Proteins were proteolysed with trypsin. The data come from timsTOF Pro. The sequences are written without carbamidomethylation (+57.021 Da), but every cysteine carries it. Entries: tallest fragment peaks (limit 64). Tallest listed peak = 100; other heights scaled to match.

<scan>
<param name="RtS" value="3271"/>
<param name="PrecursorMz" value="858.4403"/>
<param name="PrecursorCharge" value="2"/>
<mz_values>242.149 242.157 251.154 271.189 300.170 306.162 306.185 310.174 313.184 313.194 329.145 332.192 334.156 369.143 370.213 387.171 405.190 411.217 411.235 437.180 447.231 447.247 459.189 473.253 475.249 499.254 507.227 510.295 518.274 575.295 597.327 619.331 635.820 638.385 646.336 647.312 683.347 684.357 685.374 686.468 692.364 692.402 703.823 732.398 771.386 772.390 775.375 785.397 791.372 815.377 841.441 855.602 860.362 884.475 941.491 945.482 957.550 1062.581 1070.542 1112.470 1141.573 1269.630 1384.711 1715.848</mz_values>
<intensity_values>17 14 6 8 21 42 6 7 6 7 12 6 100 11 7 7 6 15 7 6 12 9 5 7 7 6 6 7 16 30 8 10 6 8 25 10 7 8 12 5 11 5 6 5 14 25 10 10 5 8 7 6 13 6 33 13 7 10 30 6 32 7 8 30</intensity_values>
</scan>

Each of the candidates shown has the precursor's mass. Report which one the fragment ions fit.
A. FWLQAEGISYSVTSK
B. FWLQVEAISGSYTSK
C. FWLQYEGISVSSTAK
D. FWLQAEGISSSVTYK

Answer: D
Matches (b and y ions) = 13 for A, 5 for B, 5 for C and 17 for D.

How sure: high
Annotation:
ion	m/z
y2+	310.174
y3+	411.217
y4+	510.295
y5+	597.327
y6+	684.357
y7+	771.386
y8+	884.475
y9+	941.491
y10+	1070.542
y11+	1141.573
y12+	1269.630
b2+	334.156
b3+	447.247
b4+	575.295
b5+	646.336
b6+	775.375
b8+	945.482
y13-NH3++	683.347
b7-NH3+	815.377
a2+	306.162
LQ internal	242.149
WL internal	300.170
LQA internal	313.184
QAE internal	329.145